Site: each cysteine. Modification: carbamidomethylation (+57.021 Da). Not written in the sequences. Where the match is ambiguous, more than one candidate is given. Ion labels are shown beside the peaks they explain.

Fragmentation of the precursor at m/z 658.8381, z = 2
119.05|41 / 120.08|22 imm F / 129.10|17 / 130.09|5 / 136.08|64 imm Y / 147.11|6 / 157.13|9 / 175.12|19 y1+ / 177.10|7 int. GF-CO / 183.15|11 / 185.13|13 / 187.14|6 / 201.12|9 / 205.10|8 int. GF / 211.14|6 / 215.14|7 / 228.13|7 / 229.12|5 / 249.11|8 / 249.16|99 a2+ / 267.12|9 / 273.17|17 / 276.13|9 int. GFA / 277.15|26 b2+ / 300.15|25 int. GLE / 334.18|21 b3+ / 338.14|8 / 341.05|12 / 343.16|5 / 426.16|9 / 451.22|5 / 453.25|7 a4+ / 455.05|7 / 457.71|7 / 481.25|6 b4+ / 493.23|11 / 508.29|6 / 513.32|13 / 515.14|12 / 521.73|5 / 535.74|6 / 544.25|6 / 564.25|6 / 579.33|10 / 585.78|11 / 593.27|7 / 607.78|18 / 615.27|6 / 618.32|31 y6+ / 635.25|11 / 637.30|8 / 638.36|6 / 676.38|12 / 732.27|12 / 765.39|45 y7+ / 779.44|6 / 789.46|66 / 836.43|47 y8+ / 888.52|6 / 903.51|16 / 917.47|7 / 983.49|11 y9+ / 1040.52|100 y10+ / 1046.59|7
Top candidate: YIGFAFGSGLER - 0.99
Modifications: none; Formula: C62H89N15O17; Error: +4.2 ppm; Share of listed intensity explained: 52%; Bonds covered: 6 of 11; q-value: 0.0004; Taxon: Burkholderia thailandensis; Observed mass: 1315.662 Da

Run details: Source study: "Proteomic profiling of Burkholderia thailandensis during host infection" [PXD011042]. The study covers Homo sapiens and Burkholderia thailandensis. The study applies BONCAT labelling (azidonorleucine incorporated through an engineered methionyl-tRNA synthetase, then biotin click chemistry and streptavidin enrichment) to Burkholderia thailandensis. It profiles the bacterial proteome during infection of A549 human lung epithelial cells and compares it with bacterial monoculture in LB. Input lysates and enriched eluates were analysed, with three biological replicates per condition for the quantitative comparison. Click reaction with biotin-alkyne and streptavidin enrichment; short SDS-PAGE lane cut into 10 bands, in-gel trypsin digestion; nanoLC C18 coupled to Q Exactive, data-dependent top-15, label-free spectral counting. Experimental condition: extract: total lysate (input); fraction: gel band 10. Digestion: trypsin. MS/MS acquired on Q Exactive.